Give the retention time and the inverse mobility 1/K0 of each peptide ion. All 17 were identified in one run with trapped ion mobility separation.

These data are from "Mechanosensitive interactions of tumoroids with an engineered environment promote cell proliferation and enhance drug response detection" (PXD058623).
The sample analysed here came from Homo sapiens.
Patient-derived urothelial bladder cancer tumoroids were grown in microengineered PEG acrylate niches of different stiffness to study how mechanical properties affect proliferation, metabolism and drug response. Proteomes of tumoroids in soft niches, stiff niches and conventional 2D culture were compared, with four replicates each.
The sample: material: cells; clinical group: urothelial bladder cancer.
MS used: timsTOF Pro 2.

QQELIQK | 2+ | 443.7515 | 9.6 min | 0.767
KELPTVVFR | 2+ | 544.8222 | 21.1 min | 0.840
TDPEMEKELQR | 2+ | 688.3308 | 12.2 min | 0.949
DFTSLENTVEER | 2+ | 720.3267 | 29.1 min | 0.966
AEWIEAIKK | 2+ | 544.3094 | 20.6 min | 0.854
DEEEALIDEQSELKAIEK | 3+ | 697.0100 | 28.4 min | 0.911
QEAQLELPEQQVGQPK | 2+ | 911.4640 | 22.8 min | 1.062
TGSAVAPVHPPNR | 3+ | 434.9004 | 10.1 min | 0.757
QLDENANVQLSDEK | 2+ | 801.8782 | 15.4 min | 0.996
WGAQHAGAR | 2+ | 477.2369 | 6.4 min | 0.780
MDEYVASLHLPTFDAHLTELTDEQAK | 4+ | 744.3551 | 36.0 min | 0.941
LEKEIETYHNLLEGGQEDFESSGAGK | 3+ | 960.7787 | 28.5 min | 0.997
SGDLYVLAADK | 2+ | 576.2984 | 25.4 min | 0.855
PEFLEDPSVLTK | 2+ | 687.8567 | 30.9 min | 0.952
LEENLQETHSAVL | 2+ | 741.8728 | 22.8 min | 0.966
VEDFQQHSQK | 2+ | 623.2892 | 6.7 min | 0.913
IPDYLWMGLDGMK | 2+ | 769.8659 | 40.8 min | 0.992